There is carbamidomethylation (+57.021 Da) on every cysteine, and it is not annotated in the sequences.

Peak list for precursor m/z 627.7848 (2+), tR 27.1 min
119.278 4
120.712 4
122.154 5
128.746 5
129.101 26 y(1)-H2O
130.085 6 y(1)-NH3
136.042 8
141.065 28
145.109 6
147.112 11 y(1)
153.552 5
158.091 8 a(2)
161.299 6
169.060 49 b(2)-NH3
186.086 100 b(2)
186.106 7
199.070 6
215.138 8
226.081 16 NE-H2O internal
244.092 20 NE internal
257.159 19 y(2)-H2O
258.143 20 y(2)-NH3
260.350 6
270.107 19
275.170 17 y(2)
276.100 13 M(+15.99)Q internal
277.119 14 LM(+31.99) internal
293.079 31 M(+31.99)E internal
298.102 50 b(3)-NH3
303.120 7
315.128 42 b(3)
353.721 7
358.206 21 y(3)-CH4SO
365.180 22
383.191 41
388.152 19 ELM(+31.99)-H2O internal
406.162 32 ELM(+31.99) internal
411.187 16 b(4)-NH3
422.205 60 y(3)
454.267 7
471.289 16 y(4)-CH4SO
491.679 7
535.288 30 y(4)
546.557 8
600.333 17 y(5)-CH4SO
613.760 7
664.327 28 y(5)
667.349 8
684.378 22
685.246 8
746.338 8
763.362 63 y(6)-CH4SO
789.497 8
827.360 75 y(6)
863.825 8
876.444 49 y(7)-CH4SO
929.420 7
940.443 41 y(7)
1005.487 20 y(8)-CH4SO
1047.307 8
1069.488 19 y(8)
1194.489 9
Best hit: ANELM(+31.99)ELM(+15.99)QK
ID confidence: 0.90
Also possible: none in contention
Calculated monoisotopic mass: 1253.5632 Da
Intensity explained: 75%
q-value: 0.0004
Protein's organism: Flavobacterium johnsoniae
Observed mass: 1253.555 Da

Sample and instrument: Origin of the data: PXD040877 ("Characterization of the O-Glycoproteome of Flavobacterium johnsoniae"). The sample comes from Flavobacterium johnsoniae UW101. Experimental condition: strain: UW101; material: soluble fraction; extract: SDS-PAGE gel bands, trypsin digest. The digestion used trypsin. What were the spectra measured on? Orbitrap Fusion Lumos.